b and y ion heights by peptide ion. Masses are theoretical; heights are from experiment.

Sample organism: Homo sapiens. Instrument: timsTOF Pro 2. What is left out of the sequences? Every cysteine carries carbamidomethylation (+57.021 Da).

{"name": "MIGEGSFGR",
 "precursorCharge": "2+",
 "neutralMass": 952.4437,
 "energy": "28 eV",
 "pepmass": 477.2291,
 "ms2": {"232.140": [16, "y2"], "245.132": [21, "b2"], "302.153": [26, "b3"], "379.209": [4, "y3"], "466.241": [9, "y4"], "488.217": [19, "b5"], "523.262": [42, "y5"], "652.305": [27, "y6"], "709.326": [100, "y7"], "822.410": [30, "y8"]}}

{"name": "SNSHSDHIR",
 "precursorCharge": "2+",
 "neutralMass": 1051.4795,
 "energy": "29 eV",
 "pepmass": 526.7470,
 "ms2": {"425.262": [68, "y3"], "426.173": [82, "b4"], "513.205": [27, "b5"], "540.289": [13, "y4"], "627.321": [85, "y5"], "628.232": [33, "b6"], "764.380": [100, "y6"], "765.291": [18, "b7"], "851.412": [28, "y7"]}}

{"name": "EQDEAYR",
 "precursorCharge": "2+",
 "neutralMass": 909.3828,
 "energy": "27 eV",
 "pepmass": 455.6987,
 "ms2": {"258.108": [5, "b2"], "338.182": [58, "y2"], "373.135": [15, "b3"], "409.219": [100, "y3"], "538.262": [52, "y4"], "653.289": [78, "y5"], "781.348": [30, "y6"]}}

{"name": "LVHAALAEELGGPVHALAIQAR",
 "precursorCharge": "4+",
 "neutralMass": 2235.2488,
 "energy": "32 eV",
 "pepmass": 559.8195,
 "ms2": {"303.192": [22, "b6^2"], "350.219": [31, "b3"], "374.215": [19, "y3"], "421.256": [42, "b4"], "440.262": [86, "y8^2"], "487.299": [24, "y4"], "489.796": [13, "y9^2"], "492.293": [100, "b5"], "538.322": [19, "y10^2"], "558.336": [28, "y5"], "566.833": [27, "y11^2"], "595.344": [52, "y12^2"], "605.377": [40, "b6"], "651.886": [41, "y13^2"], "671.420": [56, "y6"], "676.414": [40, "b7"], "716.407": [22, "y14^2"], "742.457": [32, "y7"], "780.928": [19, "y15^2"], "805.457": [6, "b8"], "879.516": [26, "y8"], "934.499": [13, "b9"], "978.584": [19, "y9"], "1189.680": [11, "y12"]}}

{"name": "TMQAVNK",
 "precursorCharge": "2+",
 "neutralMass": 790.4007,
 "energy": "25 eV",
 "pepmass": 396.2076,
 "ms2": {"233.095": [71, "b2"], "261.156": [43, "y2"], "360.224": [31, "y3"], "361.154": [35, "b3"], "431.261": [47, "y4"], "432.191": [6, "b4"], "559.320": [100, "y5"], "690.360": [43, "y6"]}}

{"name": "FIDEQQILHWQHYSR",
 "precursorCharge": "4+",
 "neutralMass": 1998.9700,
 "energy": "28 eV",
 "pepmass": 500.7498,
 "ms2": {"261.160": [47, "b2"], "376.187": [65, "b3"], "425.214": [39, "y3"], "438.709": [29, "y6^2"], "507.239": [46, "y7^2"], "562.273": [12, "y4"], "563.781": [96, "y8^2"], "620.323": [56, "y9^2"], "633.288": [11, "b5"], "684.352": [100, "y10^2"], "690.332": [61, "y5"], "748.381": [33, "y11^2"], "870.416": [33, "y13^2"], "876.411": [47, "y6"], "1013.470": [25, "y7"], "1126.554": [35, "y8"]}}

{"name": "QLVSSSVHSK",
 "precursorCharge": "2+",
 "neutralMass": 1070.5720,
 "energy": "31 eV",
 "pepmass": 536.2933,
 "ms2": {"234.145": [90, "y2"], "371.204": [60, "y3"], "470.272": [78, "y4"], "557.304": [19, "y5"], "644.336": [100, "y6"], "731.368": [69, "y7"], "830.437": [69, "y8"], "838.442": [50, "b8"]}}

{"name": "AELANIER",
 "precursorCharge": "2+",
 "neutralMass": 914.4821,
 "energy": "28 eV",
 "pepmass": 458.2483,
 "ms2": {"201.087": [14, "b2"], "304.162": [13, "y2"], "314.171": [15, "b3"], "385.208": [2, "b4"], "417.246": [22, "y3"], "499.251": [4, "b5"], "531.289": [40, "y4"], "602.326": [100, "y5"], "715.410": [100, "y6"], "844.452": [13, "y7"]}}

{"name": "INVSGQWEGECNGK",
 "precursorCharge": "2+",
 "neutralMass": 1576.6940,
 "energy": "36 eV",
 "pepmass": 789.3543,
 "ms2": {"228.134": [100, "b2"], "318.177": [11, "y3"], "327.203": [71, "b3"], "414.235": [56, "b4"], "471.256": [49, "b5"], "478.208": [57, "y4"], "599.315": [88, "b6"], "607.250": [38, "y5"], "664.272": [80, "y6"], "785.394": [43, "b7"], "793.315": [53, "y7"], "914.437": [28, "b8"], "979.394": [14, "y8"], "1107.452": [14, "y9"], "1164.474": [27, "y10"], "1251.506": [26, "y11"], "1350.574": [27, "y12"]}}

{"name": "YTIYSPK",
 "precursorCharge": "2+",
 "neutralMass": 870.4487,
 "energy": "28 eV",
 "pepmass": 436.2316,
 "ms2": {"244.166": [32, "y2"], "265.118": [17, "b2"], "331.198": [68, "y3"], "378.202": [22, "b3"], "494.261": [33, "y4"], "607.345": [60, "y5"], "628.298": [24, "b5"], "708.393": [100, "y6"]}}

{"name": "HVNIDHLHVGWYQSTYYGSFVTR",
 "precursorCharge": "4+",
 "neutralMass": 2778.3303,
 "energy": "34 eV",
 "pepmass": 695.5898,
 "ms2": {"237.135": [8, "b2"], "276.167": [4, "y2"], "351.178": [11, "b3"], "358.677": [10, "b6^2"], "375.235": [5, "y3"], "415.214": [10, "y7^2"], "415.219": [12, "b7^2"], "464.262": [7, "b4"], "483.749": [14, "b8^2"], "496.745": [8, "y8^2"], "522.303": [8, "y4"], "533.283": [9, "b9^2"], "561.794": [14, "b10^2"], "579.289": [12, "b5"], "590.785": [5, "y10^2"], "609.336": [37, "y5"], "654.815": [4, "y11^2"], "654.833": [15, "b11^2"], "666.357": [100, "y6"], "716.347": [13, "b6"], "736.346": [21, "y12^2"], "736.365": [13, "b12^2"], "800.394": [12, "b13^2"], "829.386": [11, "y13^2"], "829.420": [51, "y7"], "829.432": [13, "b7"], "843.910": [13, "b14^2"], "894.434": [13, "b15^2"], "966.490": [5, "b8"], "975.960": [4, "y16^2"], "975.966": [12, "b16^2"], "992.484": [11, "y8"], "1057.498": [2, "b17^2"], "1065.559": [6, "b9"], "1086.008": [4, "b18^2"], "1093.531": [5, "y9"], "1122.580": [2, "b10"], "1180.563": [2, "y10"], "1252.593": [3, "b21^2"]}}

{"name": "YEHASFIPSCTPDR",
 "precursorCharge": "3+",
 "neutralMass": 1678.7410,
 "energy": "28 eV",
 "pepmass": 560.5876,
 "ms2": {"368.158": [35, "y6^2"], "368.158": [65, "b6^2"], "387.199": [33, "y3"], "416.685": [54, "y7^2"], "430.172": [31, "b3"], "473.227": [34, "y8^2"], "488.246": [12, "y4"], "501.209": [47, "b4"], "588.241": [52, "b5"], "648.277": [52, "y5"], "735.309": [100, "y6"], "735.310": [88, "b6"], "832.362": [46, "y7"], "848.394": [40, "b7"]}}

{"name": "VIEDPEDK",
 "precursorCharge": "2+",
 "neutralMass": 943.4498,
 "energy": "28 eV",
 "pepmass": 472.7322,
 "ms2": {"213.160": [31, "b2"], "262.140": [9, "y2"], "391.182": [9, "y3"], "457.229": [18, "b4"], "488.235": [100, "y4"], "603.262": [53, "y5"], "732.305": [44, "y6"], "845.389": [16, "y7"]}}

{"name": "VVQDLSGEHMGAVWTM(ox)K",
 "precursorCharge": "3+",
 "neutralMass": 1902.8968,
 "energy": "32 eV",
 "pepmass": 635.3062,
 "ms2": {"294.148": [48, "y2"], "327.203": [33, "b3"], "395.196": [48, "y3"], "442.230": [45, "b4"], "538.754": [46, "y9^2"], "555.314": [43, "b5"], "577.269": [22, "b11^2"], "581.275": [23, "y4"], "603.276": [21, "y10^2"], "631.786": [44, "y11^2"], "675.302": [34, "y12^2"], "731.844": [50, "y13^2"], "789.358": [55, "y14^2"], "808.402": [8, "y7"], "853.387": [100, "y15^2"], "902.921": [38, "y16^2"], "939.443": [18, "y8"], "1205.544": [17, "y10"]}}